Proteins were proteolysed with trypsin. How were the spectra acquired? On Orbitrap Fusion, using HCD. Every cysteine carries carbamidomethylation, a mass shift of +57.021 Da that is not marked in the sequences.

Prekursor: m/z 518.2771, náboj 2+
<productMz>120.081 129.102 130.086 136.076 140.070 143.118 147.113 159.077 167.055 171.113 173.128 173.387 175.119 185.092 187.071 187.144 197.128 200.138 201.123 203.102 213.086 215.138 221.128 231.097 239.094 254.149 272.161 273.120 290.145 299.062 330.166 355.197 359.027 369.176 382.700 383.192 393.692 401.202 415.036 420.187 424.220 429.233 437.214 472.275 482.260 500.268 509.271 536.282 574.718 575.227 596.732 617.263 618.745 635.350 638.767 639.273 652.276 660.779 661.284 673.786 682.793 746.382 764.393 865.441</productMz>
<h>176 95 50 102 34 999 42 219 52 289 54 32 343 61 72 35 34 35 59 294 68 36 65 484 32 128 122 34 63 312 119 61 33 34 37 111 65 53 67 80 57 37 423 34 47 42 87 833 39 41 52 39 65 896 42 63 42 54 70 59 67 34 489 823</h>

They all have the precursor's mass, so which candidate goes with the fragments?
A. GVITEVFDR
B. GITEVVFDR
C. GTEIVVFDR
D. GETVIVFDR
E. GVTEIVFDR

B

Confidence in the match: confident, 99%
Fragment annotation:
y1	175.119
y2	290.145
y3	437.214
y4	536.282
y5	635.350
y6	764.393
y6 2+	382.700
y7	865.441
b2	171.113
b3	272.161
b4	401.202
b5	500.268
y2-NH3	273.120
y3-NH3	420.187
y6-H2O	746.382
y7-H2O 2+	424.220
b3-H2O	254.149
b4-H2O	383.192
b5-H2O	482.260
a2	143.118
a5	472.275
precursor-H2O 2+	509.271
int(IT-CO)	187.144
int(IT-H2O)	197.128
int(TE-CO)	203.102
int(TE-H2O)	213.086
int(IT)	215.138
int(TE)	231.097
int(TEV)	330.166
int(TEVV)	429.233
immonium F	120.081